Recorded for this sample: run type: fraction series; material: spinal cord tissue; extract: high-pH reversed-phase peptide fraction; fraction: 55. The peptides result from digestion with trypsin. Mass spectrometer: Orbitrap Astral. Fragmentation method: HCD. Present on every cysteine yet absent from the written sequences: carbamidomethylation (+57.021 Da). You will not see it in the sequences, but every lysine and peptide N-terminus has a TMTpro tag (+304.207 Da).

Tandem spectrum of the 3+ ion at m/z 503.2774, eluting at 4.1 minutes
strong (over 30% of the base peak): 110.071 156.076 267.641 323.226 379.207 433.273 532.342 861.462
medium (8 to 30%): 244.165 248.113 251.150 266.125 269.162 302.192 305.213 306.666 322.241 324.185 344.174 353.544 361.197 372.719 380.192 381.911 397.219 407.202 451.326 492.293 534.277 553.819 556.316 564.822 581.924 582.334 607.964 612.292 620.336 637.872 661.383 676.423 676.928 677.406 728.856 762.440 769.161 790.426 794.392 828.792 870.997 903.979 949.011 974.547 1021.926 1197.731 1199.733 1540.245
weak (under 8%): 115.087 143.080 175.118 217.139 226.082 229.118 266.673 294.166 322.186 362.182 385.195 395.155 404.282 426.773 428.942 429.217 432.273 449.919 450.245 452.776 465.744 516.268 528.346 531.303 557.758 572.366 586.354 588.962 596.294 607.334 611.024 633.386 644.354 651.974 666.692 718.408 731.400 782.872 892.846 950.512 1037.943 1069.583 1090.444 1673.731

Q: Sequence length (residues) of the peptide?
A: A total of 10 residues.

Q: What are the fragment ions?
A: y1 = 156.076 | y2 = 269.162 | y3 = 397.219 | y4 = 534.277 | y4 2+ = 267.641 | y5 2+ = 324.185 | b1 = 433.273 | b2 = 532.342 | b3 = 661.383 | b4 = 790.426 | b5 = 861.462 | b6 = 974.547 | b8 2+ = 620.336 | y2-H2O = 251.150 | y3-H2O = 379.207 | y3-NH3 = 380.192 | y4-H2O = 516.268 | b3-NH3 = 644.354 | a3 = 633.386 | int VE = 229.118 | int HQ = 266.125 | int ALH = 322.186 | int ALHQ = 450.245 | int LHQL = 492.293 | imm(H) = 110.071 | whole tag = 305.213

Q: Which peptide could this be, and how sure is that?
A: QVEEALHQLH
Estimated probability: 0.99

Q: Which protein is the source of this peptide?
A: 26S proteasome non-ATPase regulatory subunit 9 (PSMD9, O00233), residues 92 to 101.